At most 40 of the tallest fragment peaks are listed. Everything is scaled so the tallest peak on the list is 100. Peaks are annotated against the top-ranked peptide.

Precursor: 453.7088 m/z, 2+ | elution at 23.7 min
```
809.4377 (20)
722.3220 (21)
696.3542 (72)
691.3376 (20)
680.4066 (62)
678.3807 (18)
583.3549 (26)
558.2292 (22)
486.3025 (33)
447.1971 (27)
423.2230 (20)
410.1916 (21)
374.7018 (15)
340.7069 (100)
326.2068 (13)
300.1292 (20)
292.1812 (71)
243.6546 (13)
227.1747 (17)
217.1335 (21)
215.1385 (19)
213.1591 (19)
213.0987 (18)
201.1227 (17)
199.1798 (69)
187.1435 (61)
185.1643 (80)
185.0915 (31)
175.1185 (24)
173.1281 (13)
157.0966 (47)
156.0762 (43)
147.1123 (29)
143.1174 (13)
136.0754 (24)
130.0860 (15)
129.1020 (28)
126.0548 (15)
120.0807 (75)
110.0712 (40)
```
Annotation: y1 (156.08); y2 (213.10); y3 (300.13); y4 (447.20); y6 (722.32); y7 2+ (410.19); b2 (185.09); y5-NH3 (558.23); a2 (157.10); H immonium (110.07); F immonium (120.08)
Sequences that fit:
- SPFQFSGH - 0.99
Precursor mass error: -0.1 ppm | Explained intensity: 28% | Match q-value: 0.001 | Observed mass: 905.403 Da | Order not shown by the fragments: F3-Q4

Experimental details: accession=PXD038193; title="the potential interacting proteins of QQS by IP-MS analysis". Sample source (organism): Arabidopsis thaliana. Recorded for this sample: material: anthers; time: flower stage 12-15; genotype: QQS overexpression (35S:QQS-Flag); extract: anti-FLAG immunoprecipitation. The proteins had been digested by trypsin. Tandem mass spectra were obtained on LTQ by means of HCD fragmentation.